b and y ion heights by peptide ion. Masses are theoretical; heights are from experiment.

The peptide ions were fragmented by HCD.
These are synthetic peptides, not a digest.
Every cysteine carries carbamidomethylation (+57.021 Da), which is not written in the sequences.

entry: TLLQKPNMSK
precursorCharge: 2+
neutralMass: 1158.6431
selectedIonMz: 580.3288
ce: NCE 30
ions:
- {mz: 147.113, I: 0.20, label: "y1"}
- {mz: 215.139, I: 1.00, label: "b2"}
- {mz: 234.145, I: 0.13, label: "y2"}
- {mz: 328.223, I: 0.15, label: "b3"}
- {mz: 365.185, I: 0.06, label: "y3"}
- {mz: 416.721, I: 0.03, label: "y7++"}
- {mz: 456.282, I: 0.02, label: "b4"}
- {mz: 473.263, I: 0.64, label: "y8++"}
- {mz: 479.228, I: 0.03, label: "y4"}
- {mz: 529.805, I: 0.22, label: "y9++"}
- {mz: 576.281, I: 0.86, label: "y5"}
- {mz: 704.376, I: 0.59, label: "y6"}
- {mz: 795.472, I: 0.03, label: "b7"}
- {mz: 832.435, I: 0.39, label: "y7"}
- {mz: 926.513, I: 0.05, label: "b8"}
- {mz: 945.519, I: 0.89, label: "y8"}
- {mz: 1013.545, I: 0.05, label: "b9"}

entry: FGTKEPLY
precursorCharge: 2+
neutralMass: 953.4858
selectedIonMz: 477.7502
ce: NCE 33
ions:
- {mz: 182.081, I: 1.00, label: "y1"}
- {mz: 205.097, I: 0.25, label: "b2"}
- {mz: 295.165, I: 0.18, label: "y2"}
- {mz: 306.145, I: 0.03, label: "b3"}
- {mz: 330.671, I: 0.27, label: "b6++"}
- {mz: 392.218, I: 0.45, label: "y3"}
- {mz: 434.240, I: 0.07, label: "b4"}
- {mz: 521.261, I: 0.05, label: "y4"}
- {mz: 563.282, I: 0.45, label: "b5"}
- {mz: 649.356, I: 0.08, label: "y5"}
- {mz: 660.335, I: 0.37, label: "b6"}
- {mz: 750.403, I: 0.15, label: "y6"}
- {mz: 773.419, I: 0.42, label: "b7"}
- {mz: 807.425, I: 0.31, label: "y7"}

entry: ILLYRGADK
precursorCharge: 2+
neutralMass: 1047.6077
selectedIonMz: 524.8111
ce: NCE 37
ions:
- {mz: 147.113, I: 0.13, label: "y1"}
- {mz: 227.175, I: 0.37, label: "b2"}
- {mz: 262.140, I: 0.06, label: "y2"}
- {mz: 340.259, I: 0.02, label: "b3"}
- {mz: 390.198, I: 0.06, label: "y4"}
- {mz: 411.727, I: 0.12, label: "y7++"}
- {mz: 468.269, I: 0.23, label: "y8++"}
- {mz: 546.299, I: 0.05, label: "y5"}
- {mz: 659.424, I: 0.02, label: "b5"}
- {mz: 709.363, I: 0.37, label: "y6"}
- {mz: 787.482, I: 0.02, label: "b7"}
- {mz: 822.447, I: 1.00, label: "y7"}
- {mz: 902.509, I: 0.11, label: "b8"}
- {mz: 935.531, I: 0.43, label: "y8"}

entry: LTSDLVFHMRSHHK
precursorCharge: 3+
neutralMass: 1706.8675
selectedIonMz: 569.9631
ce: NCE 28
ions:
- {mz: 147.113, I: 0.03, label: "y1"}
- {mz: 215.139, I: 0.16, label: "b2"}
- {mz: 284.172, I: 0.05, label: "y2"}
- {mz: 417.198, I: 0.02, label: "b4"}
- {mz: 466.735, I: 0.01, label: "y7++"}
- {mz: 540.269, I: 0.05, label: "y8++"}
- {mz: 589.804, I: 0.10, label: "y9++"}
- {mz: 646.346, I: 0.11, label: "y10++"}
- {mz: 703.859, I: 0.12, label: "y11++"}
- {mz: 747.375, I: 1.00, label: "y12++"}
- {mz: 781.388, I: 0.03, label: "b13++"}
- {mz: 795.404, I: 0.01, label: "y6"}
- {mz: 797.899, I: 0.48, label: "y13++"}
- {mz: 932.463, I: 0.02, label: "y7"}
- {mz: 1079.532, I: 0.03, label: "y8"}

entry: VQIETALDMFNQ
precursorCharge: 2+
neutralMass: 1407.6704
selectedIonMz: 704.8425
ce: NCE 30
ions:
- {mz: 147.076, I: 0.86, label: "y1"}
- {mz: 228.134, I: 0.86, label: "b2"}
- {mz: 261.119, I: 1.00, label: "y2"}
- {mz: 341.218, I: 0.23, label: "b3"}
- {mz: 408.188, I: 0.20, label: "y3"}
- {mz: 470.261, I: 0.14, label: "b4"}
- {mz: 539.228, I: 0.08, label: "y4"}
- {mz: 571.309, I: 0.09, label: "b5"}
- {mz: 642.346, I: 0.26, label: "b6"}
- {mz: 755.430, I: 0.13, label: "b7"}
- {mz: 870.457, I: 0.36, label: "b8"}
- {mz: 1001.497, I: 0.11, label: "b9"}